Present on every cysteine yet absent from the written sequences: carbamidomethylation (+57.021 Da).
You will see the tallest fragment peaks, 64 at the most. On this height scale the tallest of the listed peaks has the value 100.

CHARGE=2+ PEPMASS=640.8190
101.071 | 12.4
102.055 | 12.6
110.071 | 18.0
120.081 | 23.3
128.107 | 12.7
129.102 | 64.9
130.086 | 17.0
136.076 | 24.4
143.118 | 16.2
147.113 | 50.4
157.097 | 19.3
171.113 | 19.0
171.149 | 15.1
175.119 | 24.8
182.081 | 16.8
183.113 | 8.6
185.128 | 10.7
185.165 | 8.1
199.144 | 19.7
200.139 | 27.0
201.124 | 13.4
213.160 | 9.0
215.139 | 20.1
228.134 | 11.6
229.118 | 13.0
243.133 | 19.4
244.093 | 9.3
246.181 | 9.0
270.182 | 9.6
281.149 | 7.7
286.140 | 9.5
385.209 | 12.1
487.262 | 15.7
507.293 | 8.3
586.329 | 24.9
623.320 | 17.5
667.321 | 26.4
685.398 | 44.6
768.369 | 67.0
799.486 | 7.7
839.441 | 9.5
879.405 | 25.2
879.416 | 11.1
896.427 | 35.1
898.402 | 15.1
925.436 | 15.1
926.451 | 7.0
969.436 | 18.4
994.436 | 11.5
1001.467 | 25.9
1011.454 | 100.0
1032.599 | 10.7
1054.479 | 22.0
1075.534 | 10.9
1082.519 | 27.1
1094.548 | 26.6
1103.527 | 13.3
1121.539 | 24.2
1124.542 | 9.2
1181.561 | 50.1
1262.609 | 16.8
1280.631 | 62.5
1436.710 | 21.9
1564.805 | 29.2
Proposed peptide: VGLDQTCNFVK
ID confidence: very strong
Monoisotopic mass: 1279.6231 Da; Matched intensity: 45%; Bonds covered: 9 of 10; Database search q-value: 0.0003
Peak identities: 101.071 is imm. Q; 120.081 is imm. F; 129.102 is a2; 130.086 is y1-NH3; 147.113 is y1; 157.097 is b2; 246.181 is y2; 270.182 is b3; 286.140 is int. GLD; 385.209 is b4; 507.293 is y4; 667.321 is y5; 768.369 is y6; 879.405 is y7-NH3; 896.427 is y7; 994.436 is y8-NH3; 1011.454 is y8; 1124.542 is y9; 1181.561 is y10; 1280.631 is parent

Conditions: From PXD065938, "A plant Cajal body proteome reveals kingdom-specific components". Taxon: Nicotiana benthamiana. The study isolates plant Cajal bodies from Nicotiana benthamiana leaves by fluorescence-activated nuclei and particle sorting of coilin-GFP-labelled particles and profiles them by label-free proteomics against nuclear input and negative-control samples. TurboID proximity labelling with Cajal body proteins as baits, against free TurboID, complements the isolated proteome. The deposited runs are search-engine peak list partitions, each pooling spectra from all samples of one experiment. Cleavage enzyme: trypsin. Fragments with a clear isotope pattern were recalculated as singly charged ions.